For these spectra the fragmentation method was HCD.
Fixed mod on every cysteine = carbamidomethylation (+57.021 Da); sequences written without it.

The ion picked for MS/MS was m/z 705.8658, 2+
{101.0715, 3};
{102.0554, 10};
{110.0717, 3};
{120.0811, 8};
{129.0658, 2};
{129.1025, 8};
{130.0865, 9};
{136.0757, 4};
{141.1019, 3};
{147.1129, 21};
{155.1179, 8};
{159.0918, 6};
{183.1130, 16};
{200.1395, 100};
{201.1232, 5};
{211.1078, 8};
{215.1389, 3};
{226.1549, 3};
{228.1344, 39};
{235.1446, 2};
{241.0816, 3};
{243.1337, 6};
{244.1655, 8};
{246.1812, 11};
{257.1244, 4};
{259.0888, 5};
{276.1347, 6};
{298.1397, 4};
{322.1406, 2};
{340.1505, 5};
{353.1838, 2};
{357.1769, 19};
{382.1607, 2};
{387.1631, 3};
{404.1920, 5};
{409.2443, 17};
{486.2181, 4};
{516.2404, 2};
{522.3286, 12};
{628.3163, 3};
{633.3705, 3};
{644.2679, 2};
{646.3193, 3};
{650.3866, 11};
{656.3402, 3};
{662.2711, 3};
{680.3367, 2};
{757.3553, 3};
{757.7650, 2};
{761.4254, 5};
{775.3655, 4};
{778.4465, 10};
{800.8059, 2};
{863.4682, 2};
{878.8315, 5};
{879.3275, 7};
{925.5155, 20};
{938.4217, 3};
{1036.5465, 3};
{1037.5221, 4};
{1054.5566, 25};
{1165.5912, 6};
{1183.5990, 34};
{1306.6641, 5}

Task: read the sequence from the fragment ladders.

Precursor record: m/z 705.8658 | charge 2+ | neutral mass 1409.717 Da.

y series, read from the C-terminus, starting from water plus a proton (19.018):
y1 147.1129: +128.0951 = K
y2 246.1812: +99.0683 = V
y3 409.2443: +163.0631 = Y
y4 522.3286: +113.0843 = L/I
y5 650.3866: +128.0580 = Q
y6 778.4465: +128.0599 = Q
y7 925.5155: +147.0690 = F
y8 1054.5566: +129.0411 = E
y9 1183.5990: +129.0424 = E
Last y ion to whole peptide (MH+): 227.13 = maybe A + R, or L/I + N, or Q + V; order not shown

Beginning at a proton (1.007), read the b ions from the N-terminus:
b2 228.1344: +227.1271 = maybe A + R, or L/I + N, or Q + V; order not shown
b3 357.1769: +129.0425 = E
b4 486.2181: +129.0412 = E

These singly charged ions give only part of the sequence: [227.1271]EEFQQLYVK. Read L as L or I.

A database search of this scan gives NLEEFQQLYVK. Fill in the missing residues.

- NL: calculated 227.127, observed 227.1271
The whole peptide comes to 1409.719 Da, against 1409.717 measured.

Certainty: 99%
Explained peaks: imm. Q = 101.0715, imm. E = 102.0554, imm. F = 120.0811, y1-H2O = 129.1025, y1-NH3 = 130.0865, imm. Y = 136.0757, y1 = 147.1129, a2 = 200.1395, b2-NH3 = 211.1078, int LE-CO = 215.1389, b2 = 228.1344, int LE = 243.1337, y2 = 246.1812, int QQ = 257.1244, int FQ = 276.1347, b3-NH3 = 340.1505, b3 = 357.1769, int FQQ = 404.1920, y3 = 409.2443, b4 = 486.2181, y4 = 522.3286, y5 = 650.3866, y6-NH3 = 761.4254, y6 = 778.4465, y7 = 925.5155, y8-H2O = 1036.5465, y8-NH3 = 1037.5221, y8 = 1054.5566, y9-H2O = 1165.5912, y9 = 1183.5990